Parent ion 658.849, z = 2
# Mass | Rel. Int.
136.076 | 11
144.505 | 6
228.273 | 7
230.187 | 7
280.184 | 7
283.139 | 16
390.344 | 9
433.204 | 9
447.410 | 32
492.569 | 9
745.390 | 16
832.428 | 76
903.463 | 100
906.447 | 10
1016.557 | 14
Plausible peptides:
1. GATALASGVGTGAQR	90%
Mods: none | Molecular formula: C53H93N19O20 | Monoisotopic mass: 1315.6844 Da | Bonds covered: 4 of 14
Interpreted peaks:
283.139: b4-H2O
745.390: y8
832.428: y9
903.463: y10
1016.557: y11

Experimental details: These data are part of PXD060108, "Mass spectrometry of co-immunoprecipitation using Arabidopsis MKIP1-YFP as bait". Source species: Arabidopsis thaliana. The sample: strain: Col-0; extract: anti-YFP co-immunoprecipitate. Digestion was done with trypsin. Instrument = Q Exactive. The peak lists were processed by MaxQuant, which moves fragments of known charge to their 1+ m/z.